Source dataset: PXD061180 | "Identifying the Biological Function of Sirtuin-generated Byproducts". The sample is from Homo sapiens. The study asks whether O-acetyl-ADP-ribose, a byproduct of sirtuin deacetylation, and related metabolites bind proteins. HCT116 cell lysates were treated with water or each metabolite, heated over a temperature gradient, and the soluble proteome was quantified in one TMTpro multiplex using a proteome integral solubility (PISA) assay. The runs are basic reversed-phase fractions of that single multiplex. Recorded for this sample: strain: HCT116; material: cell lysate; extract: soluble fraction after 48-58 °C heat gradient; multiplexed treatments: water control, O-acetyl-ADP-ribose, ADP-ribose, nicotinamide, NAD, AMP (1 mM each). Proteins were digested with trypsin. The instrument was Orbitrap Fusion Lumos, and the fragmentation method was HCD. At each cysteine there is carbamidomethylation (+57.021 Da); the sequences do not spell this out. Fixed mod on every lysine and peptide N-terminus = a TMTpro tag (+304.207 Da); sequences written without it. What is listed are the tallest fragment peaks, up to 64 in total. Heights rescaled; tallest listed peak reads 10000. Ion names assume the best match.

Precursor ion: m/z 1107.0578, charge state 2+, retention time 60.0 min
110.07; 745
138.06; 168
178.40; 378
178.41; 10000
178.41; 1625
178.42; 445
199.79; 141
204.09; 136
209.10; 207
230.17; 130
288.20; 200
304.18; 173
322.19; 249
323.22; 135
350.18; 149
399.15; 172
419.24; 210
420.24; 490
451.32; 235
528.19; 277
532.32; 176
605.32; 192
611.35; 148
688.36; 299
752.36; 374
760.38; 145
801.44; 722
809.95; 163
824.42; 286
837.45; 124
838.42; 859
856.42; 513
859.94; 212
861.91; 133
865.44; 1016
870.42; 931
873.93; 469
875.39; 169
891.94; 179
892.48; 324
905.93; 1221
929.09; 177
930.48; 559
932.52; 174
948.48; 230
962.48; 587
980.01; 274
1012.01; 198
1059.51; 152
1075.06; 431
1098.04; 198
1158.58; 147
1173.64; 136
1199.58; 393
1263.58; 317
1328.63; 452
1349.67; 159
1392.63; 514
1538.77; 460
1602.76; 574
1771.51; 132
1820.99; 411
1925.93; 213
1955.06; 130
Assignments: 611.35 (y6+), 420.24 (b1+ +D), 605.32 (b3+ +GQ), 752.36 (b4+ +M[+15.9949]), 865.44 (b5+ +L), 1263.58 (b9+), 1392.63 (b10+ +E), 1602.76 (b12+ +PL), 870.42 (b13++ +H), 905.93 (b14++ +A), 1012.01 (b16++ +LV), 932.52 (y9-H2O+), 688.36 (b4-CH4SO+), 801.44 (b5-CH4SO+), 1199.58 (b9-CH4SO+), 1328.63 (b10-CH4SO+), 1538.77 (b12-CH4SO+), 861.91 (b13-NH3++), 1075.06 (precursor-CH4SO++), 322.19 (internal-LHA), 399.15 (internal-PGED), 419.24 (internal-PLHA), 528.19 (internal-PGEDE), 532.32 (internal-PLHAL), 110.07 (H immonium)
Plausible peptides:
- DGQM[+15.9949]LPGEDEPLHALVTA [99%]
Modifications: oxidation on M4
Calculated mass: 2212.1006 Da
Error: +0.2 ppm
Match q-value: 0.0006
Protein match: Splicing factor 1 (SF1, Q15637)
Measured neutral mass: 2212.101 Da
Order not shown by the fragments: G2-Q3, P6-D9, P11-L12, L15-V16, T17-A18